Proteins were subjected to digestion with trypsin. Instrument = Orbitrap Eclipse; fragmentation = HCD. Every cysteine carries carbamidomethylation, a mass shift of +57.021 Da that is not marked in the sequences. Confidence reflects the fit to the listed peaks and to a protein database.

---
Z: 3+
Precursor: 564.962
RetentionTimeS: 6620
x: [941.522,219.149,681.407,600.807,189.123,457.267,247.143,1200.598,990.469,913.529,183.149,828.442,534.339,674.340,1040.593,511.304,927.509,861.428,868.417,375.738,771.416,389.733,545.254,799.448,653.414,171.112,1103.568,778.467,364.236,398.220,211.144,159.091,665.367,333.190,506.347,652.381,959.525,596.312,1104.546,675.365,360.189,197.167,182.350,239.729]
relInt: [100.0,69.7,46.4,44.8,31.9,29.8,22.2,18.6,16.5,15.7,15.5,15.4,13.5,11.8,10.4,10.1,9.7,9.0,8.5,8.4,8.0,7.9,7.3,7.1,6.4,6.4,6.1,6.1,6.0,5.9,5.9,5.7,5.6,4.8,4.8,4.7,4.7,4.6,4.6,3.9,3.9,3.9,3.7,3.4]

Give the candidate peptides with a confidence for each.
FVVFPIEYHDIWK, probability 99%

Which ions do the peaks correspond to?
333.190 = y2 | 861.428 = y6 | 990.469 = y7 | 1103.568 = y8 | 1200.598 = y9 | 600.807 = y9++ | 674.340 = y10++ | 247.143 = b2 | 219.149 = a2 | 159.091 = immonium W